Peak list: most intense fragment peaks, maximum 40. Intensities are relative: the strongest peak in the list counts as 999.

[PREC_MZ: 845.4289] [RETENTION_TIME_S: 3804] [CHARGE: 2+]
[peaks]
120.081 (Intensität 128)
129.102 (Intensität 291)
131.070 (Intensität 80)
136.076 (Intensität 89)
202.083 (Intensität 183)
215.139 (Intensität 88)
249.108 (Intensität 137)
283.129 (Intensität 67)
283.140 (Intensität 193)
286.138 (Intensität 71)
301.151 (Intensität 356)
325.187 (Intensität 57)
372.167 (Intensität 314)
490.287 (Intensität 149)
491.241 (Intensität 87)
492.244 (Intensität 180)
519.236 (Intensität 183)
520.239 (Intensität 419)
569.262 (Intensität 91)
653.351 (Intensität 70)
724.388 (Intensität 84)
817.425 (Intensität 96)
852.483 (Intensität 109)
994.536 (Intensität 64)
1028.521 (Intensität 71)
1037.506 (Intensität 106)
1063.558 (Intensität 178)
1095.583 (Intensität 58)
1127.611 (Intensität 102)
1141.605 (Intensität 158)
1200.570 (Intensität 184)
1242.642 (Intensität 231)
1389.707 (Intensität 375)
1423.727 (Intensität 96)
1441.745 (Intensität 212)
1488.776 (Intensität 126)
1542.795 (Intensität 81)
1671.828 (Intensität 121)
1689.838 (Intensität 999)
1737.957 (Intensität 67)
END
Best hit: NSVFDFQKAYKLTE (confident)
Calculated monoisotopic mass: 1688.8410 Da; Error: +1.3 ppm; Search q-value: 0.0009; From protein: Deoxyribonuclease gamma (DNASE1L3, Q13609); Measured neutral mass: 1688.843 Da; Order not shown by the fragments: N1-S2, F6-Q7, K11-L12
Fragment assignments: 120.081 -> imm F; 136.076 -> imm Y; 202.083 -> b2+; 215.139 -> internal LT; 249.108 -> y2+; 283.140 -> b3-H2O+; 301.151 -> b3+; 490.287 -> y4+; 653.351 -> y5+; 724.388 -> y6+; 852.483 -> y7+; 1037.506 -> b9+; 1127.611 -> y9+; 1200.570 -> b10+; 1242.642 -> y10+; 1389.707 -> y11+; 1423.727 -> b12-H2O+; 1441.745 -> b12+; 1488.776 -> y12+; 1542.795 -> b13+

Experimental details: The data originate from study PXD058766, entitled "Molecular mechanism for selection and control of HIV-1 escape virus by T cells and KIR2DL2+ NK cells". The study covers Homo sapiens and Human immunodeficiency virus 1. Sample conditions: strain: CD4.221-C*12:02; material: B lymphoblastoid cells; treatment: HIV-1 NL4-3 PolV472A infection; genotype: virus Pol V472A mutant; time: 3 days post infection; extract: HLA class I peptides (W6/32 immunoprecipitation); fraction: even fraction pool. No protease was used to prepare these peptides. These spectra were measured on Q Exactive HF.